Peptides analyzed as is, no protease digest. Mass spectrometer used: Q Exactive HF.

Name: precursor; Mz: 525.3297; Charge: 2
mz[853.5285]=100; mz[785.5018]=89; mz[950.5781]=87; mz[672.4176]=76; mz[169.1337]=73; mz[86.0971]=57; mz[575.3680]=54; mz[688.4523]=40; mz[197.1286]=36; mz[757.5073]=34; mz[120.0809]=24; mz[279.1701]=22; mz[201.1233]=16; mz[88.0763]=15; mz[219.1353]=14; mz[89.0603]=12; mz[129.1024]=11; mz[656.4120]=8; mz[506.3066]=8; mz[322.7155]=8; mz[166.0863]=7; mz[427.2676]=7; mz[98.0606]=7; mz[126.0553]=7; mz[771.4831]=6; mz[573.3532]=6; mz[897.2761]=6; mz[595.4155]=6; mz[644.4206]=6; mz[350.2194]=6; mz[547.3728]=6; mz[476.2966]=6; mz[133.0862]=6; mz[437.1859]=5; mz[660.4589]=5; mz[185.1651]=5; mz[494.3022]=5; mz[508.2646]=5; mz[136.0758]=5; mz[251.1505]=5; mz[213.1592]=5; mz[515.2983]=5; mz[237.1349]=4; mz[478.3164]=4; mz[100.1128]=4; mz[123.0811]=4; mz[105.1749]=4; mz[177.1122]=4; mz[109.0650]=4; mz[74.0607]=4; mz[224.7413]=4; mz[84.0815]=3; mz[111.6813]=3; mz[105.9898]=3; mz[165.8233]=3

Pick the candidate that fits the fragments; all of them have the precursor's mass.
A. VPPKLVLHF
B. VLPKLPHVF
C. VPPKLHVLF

VPPKLHVLF, choice C. Matched b and y fragment ions: 6 for A, 4 for B and 9 for C.

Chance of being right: 0.99
Peak labels: 853.5285 is y7; 950.5781 is y8; 672.4176 is b6; 169.1337 is a2; 86.0971 is immonium L/I; 575.3680 is internal PKLHV; 688.4523 is internal PKLHVL; 197.1286 is b2; 120.0809 is immonium F; 279.1701 is y2; 166.0863 is y1; 427.2676 is y7 2+; 771.4831 is b7; 573.3532 is internal PPKLH; 644.4206 is a6; 350.2194 is internal LHV; 476.2966 is internal PKLH; 185.1651 is internal VL-CO; 251.1505 is internal LH; 213.1592 is internal VL; 515.2983 is y4; 237.1349 is internal HV; 478.3164 is internal KLHV; 84.0815 is immonium K-NH3